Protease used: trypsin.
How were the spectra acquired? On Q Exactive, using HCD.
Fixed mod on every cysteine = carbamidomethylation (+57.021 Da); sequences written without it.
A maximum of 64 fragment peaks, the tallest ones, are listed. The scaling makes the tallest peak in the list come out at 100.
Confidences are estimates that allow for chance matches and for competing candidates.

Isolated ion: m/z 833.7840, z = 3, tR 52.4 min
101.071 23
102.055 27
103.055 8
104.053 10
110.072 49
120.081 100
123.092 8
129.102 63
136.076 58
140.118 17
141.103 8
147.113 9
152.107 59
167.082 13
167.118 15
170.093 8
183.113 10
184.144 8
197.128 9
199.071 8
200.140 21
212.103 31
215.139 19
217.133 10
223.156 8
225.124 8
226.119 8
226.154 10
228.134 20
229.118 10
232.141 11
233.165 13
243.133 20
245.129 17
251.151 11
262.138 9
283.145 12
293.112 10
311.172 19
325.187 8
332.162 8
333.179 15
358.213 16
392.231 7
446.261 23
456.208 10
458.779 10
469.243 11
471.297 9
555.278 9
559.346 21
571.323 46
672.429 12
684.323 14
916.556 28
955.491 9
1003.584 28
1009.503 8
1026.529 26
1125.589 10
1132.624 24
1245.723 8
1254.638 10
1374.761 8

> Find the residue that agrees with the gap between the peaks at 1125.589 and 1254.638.
Observed 129.049, residue mass 129.043, matched to glutamate (E).

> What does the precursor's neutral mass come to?
2498.330 Da, where the mass equals 3 times (m/z − 1.00728).

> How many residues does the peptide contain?
Peptide length = 22 residues.

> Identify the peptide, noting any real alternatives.
FINK(cr)PETGAVELESPFILLADK
Match probability: 90%

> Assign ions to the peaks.
mz,ion
102.055,imm E
120.081,imm F
129.102,y1-H2O
147.113,y1
228.134,int(GAV)
233.165,a2
262.138,y2
332.162,int(SPF)
333.179,y3
358.213,int(PFI)
446.261,y4
456.208,int(PETGA)
458.779,y8 2+
469.243,b8-H2O 2+
471.297,int(PFIL)
555.278,int(PETGAV)
559.346,y5
571.323,b4
672.429,y6
916.556,y8
955.491,b8
1003.584,y9
1009.503,b9-NH3
1026.529,b9
1125.589,b10
1132.624,y10
1245.723,y11
1254.638,b11
1374.761,y12

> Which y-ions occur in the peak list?
y1, y2, y3, y4, y5, y6, y8, y9, y10, y11 and y12.

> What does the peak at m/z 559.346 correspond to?
The peak at m/z 559.346 is assigned to y5, which represents the last 5 residues (LLADK), charge 1+.

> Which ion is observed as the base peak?
The peak at m/z 120.081 is imm F: the immonium ion of phenylalanine.